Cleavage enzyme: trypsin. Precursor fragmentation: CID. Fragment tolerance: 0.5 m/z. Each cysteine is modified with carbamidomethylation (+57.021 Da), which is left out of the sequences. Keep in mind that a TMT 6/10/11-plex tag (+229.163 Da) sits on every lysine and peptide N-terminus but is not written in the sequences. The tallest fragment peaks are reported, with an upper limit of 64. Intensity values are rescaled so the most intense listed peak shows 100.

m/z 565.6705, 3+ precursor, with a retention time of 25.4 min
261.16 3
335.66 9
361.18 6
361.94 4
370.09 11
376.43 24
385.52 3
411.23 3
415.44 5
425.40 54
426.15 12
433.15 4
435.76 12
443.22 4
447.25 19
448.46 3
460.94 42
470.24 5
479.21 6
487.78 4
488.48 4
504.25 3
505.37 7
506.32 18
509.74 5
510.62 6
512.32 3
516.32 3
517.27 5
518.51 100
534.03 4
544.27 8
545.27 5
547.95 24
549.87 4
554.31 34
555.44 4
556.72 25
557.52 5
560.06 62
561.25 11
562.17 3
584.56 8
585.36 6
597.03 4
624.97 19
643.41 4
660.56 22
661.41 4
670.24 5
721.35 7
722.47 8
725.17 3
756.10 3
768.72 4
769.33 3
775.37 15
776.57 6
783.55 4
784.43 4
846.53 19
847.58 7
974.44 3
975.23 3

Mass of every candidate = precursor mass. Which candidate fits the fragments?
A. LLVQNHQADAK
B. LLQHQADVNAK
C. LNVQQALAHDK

Chosen: B (LLQHQADVNAK). A count of matched b and y ions gives 7 for A, 16 for B and 4 for C.

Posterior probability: 99%
What each peak is: y1+ at 376.43 | y2+ at 447.25 | y5+ at 775.37 | y6+ at 846.53 | y7+ at 974.44 | y7++ at 487.78 | y8++ at 556.72 | b4+ at 721.35 | b5++ at 425.40 | b6++ at 460.94 | b7++ at 518.51 | b9++ at 624.97 | y4+ or b10++ at 660.56 | p-H2O+++ at 560.06 | y5+ 13C at 776.57 | y6+ 13C at 847.58